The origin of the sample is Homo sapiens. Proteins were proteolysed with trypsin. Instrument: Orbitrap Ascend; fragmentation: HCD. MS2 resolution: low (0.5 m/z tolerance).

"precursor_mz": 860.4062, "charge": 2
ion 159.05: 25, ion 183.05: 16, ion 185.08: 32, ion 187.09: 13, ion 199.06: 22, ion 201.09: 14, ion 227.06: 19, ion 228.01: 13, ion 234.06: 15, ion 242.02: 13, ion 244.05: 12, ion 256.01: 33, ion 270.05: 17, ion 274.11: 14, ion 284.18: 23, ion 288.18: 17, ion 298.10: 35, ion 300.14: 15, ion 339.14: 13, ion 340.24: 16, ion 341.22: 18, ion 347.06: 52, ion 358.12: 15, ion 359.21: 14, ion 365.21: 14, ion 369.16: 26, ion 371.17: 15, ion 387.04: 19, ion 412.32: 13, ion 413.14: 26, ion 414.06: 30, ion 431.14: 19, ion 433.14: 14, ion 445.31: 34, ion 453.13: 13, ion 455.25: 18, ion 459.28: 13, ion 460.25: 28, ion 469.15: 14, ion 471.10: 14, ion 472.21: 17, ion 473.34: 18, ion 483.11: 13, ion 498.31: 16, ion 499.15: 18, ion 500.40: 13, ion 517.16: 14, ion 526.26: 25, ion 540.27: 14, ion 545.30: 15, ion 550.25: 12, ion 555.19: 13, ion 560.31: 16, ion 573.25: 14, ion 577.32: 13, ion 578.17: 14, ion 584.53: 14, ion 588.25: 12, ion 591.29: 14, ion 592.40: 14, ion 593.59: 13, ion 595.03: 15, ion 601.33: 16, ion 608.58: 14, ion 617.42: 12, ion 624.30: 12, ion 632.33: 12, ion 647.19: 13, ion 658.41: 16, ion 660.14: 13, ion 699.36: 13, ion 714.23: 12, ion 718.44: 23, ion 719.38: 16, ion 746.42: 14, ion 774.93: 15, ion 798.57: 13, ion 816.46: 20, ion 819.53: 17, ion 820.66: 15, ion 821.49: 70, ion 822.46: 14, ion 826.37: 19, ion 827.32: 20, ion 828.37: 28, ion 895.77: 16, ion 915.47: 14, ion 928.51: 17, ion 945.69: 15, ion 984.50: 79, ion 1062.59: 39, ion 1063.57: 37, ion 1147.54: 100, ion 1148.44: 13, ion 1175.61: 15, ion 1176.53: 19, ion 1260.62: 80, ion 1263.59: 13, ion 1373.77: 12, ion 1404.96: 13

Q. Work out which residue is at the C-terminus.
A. Residue: arginine (R).

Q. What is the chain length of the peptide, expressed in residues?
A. Residue count: 14.

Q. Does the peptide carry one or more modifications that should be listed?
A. Yes, the following: carbamidomethylation on C3 and a heavy SILAC label on R14.

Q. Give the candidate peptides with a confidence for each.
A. ADC(cam)ILYYGFGDIFR(+10) (almost certain)

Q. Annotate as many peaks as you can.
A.
  185.08 y1 +R(+10)
  445.31 y3 +IF
  560.31 y4 +D
  617.42 y5 +G
  821.49 y7 +GF
  984.50 y8 +Y
  1147.54 y9 +Y
  1260.62 y10 +L
  1373.77 y11 +I
  187.09 b2 +AD
  347.06 b3 +C(cam)
  460.25 b4 +I
  573.25 b5 +L
  746.42 y6-18
  555.19 b5-18
  159.05 a2
  545.30 a5
  822.46 y7 13C
  1148.44 y9 13C

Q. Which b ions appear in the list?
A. b2, b3, b4 and b5.

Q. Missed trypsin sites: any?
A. No missed sites.

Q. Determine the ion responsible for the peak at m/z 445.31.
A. The ion y3 gives the peak at m/z 445.31; it corresponds to the last 3 residues (IFR), charge 1+.

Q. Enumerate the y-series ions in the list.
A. y1, y3, y4, y5, y7, y8, y9, y10 and y11.